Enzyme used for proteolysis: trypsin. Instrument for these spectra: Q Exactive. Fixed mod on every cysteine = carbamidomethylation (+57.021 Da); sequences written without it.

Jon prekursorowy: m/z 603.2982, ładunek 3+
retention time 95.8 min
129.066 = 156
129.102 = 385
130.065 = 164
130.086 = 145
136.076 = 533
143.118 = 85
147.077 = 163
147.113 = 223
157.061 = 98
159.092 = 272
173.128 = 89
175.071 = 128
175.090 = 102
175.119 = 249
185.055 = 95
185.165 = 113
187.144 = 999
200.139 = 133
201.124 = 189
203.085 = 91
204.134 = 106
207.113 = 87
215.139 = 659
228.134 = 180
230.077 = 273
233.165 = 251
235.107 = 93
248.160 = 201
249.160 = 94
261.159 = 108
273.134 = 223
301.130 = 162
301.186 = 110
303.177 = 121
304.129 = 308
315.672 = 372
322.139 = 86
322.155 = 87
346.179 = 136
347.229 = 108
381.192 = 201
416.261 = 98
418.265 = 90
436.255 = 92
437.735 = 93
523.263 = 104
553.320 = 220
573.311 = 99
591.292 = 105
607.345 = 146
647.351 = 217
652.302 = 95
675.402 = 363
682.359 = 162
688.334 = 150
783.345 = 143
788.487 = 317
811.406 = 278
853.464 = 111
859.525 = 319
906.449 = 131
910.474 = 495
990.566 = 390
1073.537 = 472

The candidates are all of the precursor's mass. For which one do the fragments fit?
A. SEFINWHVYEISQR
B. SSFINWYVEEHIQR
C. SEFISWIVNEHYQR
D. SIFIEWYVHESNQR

B
Ion matches (b and y): 2 for A, 10 for B, 2 for C and 3 for D.

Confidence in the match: 0.99
Ion assignments: 175.119 -> y1, 303.177 -> y2, 416.261 -> y3, 553.320 -> y4, 682.359 -> y5, 811.406 -> y6, 910.474 -> y7, 1073.537 -> y8, 175.071 -> b2, 322.139 -> b3, 157.061 -> b2-H2O, 304.129 -> b3-H2O, 147.077 -> a2, 136.076 -> imm Y, 159.092 -> imm W
Apparently also in the isolation window: TLMALGSLAVTK, 2+, precursor 602.85. Ions: 147.113 -> y1, 215.139 -> b2, 248.160 -> y2, 346.179 -> b3, 347.229 -> y3, 418.265 -> y4, 675.402 -> y7, 788.487 -> y8, 859.525 -> y9, 990.566 -> y10